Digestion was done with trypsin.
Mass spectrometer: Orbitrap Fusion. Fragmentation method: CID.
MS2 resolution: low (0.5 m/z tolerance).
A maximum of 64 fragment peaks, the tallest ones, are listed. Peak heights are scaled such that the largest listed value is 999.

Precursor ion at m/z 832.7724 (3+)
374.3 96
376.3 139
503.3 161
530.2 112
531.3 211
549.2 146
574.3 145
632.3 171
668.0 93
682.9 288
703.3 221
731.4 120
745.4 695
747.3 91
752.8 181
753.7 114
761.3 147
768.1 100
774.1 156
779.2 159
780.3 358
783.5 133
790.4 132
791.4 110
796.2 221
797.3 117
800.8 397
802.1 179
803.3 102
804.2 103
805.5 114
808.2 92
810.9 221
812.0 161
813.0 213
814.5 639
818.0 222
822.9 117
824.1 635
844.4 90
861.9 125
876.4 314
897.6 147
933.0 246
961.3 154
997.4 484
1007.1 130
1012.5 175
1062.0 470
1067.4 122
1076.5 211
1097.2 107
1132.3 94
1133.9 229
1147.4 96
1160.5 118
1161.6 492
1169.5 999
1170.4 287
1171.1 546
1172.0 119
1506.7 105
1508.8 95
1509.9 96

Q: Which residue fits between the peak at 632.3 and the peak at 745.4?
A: Between the peaks lies a gap of 113.1, matching leucine or isoleucine (L/I), for which the residue mass is 113.1.

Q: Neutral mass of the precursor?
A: Computed: 2495.295 Da. Method: (m/z − 1.00728) × 3.

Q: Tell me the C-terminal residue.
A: That is arginine (R).

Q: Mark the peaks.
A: 374.3 is y3, 503.3 is y4, 632.3 is y5, 745.4 is y6, 844.4 is y7, 682.9 is y9++, 747.3 is y10++, 861.9 is y12++, 897.6 is y13++, 1012.5 is y15++, 1076.5 is y16++, 574.3 is b3, 703.3 is b4, 876.4 is b11++, 933.0 is b12++, 997.4 is b13++, 1062.0 is b14++, 1161.6 is b16++, 818.0 is b10-H2O++

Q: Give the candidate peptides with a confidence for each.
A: (tmt)-DQTEATQEK(tmt)YVLEEAQR
Confidence in the match: 0.99

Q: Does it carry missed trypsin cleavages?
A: 1, located after K9.